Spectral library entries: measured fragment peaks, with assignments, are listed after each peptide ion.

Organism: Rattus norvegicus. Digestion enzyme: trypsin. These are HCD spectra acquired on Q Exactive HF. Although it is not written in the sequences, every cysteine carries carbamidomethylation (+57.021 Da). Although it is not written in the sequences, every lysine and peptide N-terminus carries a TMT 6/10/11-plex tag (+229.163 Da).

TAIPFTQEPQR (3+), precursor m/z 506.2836
{101.072, 8} <Q immonium>, {110.072, 33}, {120.081, 22} <F immonium>, {136.076, 11}, {175.119, 14} <y1>, {183.150, 15}, {211.144, 18}, {217.135, 6}
{217.195, 9}, {226.119, 6}, {230.171, 42} <intact tag>, {248.181, 22}, {284.157, 8}, {339.204, 13}, {343.254, 10}, {349.247, 13}
{376.276, 49}, {377.238, 30}, {383.203, 6} <y3-NH3>, {393.233, 14}, {400.230, 19} <y3>, {402.255, 29} <b2>, {426.235, 11}, {442.279, 6}
{450.790, 18}, {474.317, 11}, {474.819, 100}, {478.286, 47}, {485.279, 15}, {485.620, 13}, {515.340, 61} <b3>, {521.309, 6}
{529.263, 7}, {567.311, 14}, {588.431, 11}, {657.332, 12} <y5>, {675.464, 25}, {680.402, 7}, {758.380, 16} <y6>, {803.520, 10}
Confidence: 99%

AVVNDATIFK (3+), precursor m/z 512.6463
{110.072, 18}, {120.081, 15} <F immonium>, {136.076, 17}, {183.149, 45}, {211.144, 17}, {218.594, 9}, {230.170, 31} <intact tag>, {248.181, 10}
{373.725, 33}, {376.276, 70} <y1>, {377.229, 6}, {377.286, 8}, {400.276, 20} <b2>, {463.310, 13}, {477.326, 11}, {499.343, 10} <b3>
{503.285, 7}, {517.283, 7}, {522.276, 28}, {523.347, 53} <y2>, {536.307, 83}, {593.349, 6}, {596.360, 7} <b4-NH3>, {613.390, 8} <b4>
{616.370, 8}, {621.347, 44}, {630.366, 13}, {636.430, 11} <y3>, {649.392, 33}, {692.383, 100}, {694.412, 13}, {702.440, 8}
{728.416, 23} <b5>, {735.403, 6}, {746.444, 45}, {791.452, 33}, {799.453, 8} <b6>, {882.485, 9} <b7-H2O>, {883.502, 6}, {900.506, 7} <b7>
Confidence: 99%

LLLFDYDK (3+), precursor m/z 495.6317
{102.056, 3}, {110.072, 4}, {119.049, 4}, {120.081, 100} <F immonium>, {136.076, 87} <Y immonium>, {175.120, 3}, {183.150, 3}, {217.206, 3}
{230.170, 24} <intact tag>, {233.093, 3}, {233.165, 3}, {235.109, 3} <internal-FD-CO>, {251.103, 22} <internal-DY-CO>, {263.103, 14} <internal-FD>, {279.098, 5} <internal-DY>, {301.142, 4}
{315.259, 6} <a1>, {343.255, 23} <b1>, {375.275, 3}, {376.276, 71} <y1>, {380.159, 3}, {428.345, 4} <a2>, {455.338, 3}, {456.339, 61} <b2>
{472.291, 3}, {477.217, 3}, {478.232, 3}, {490.301, 3}, {491.303, 77} <y2>, {541.428, 5} <a3>, {568.422, 3}, {569.423, 79} <b3>
{645.349, 3}, {654.367, 28} <y3>, {688.499, 3} <a4>, {716.495, 10} <b4>, {748.399, 3}, {751.387, 4} <y4-H2O>, {769.394, 17} <y4>, {831.521, 45} <b5>
Confidence: 99%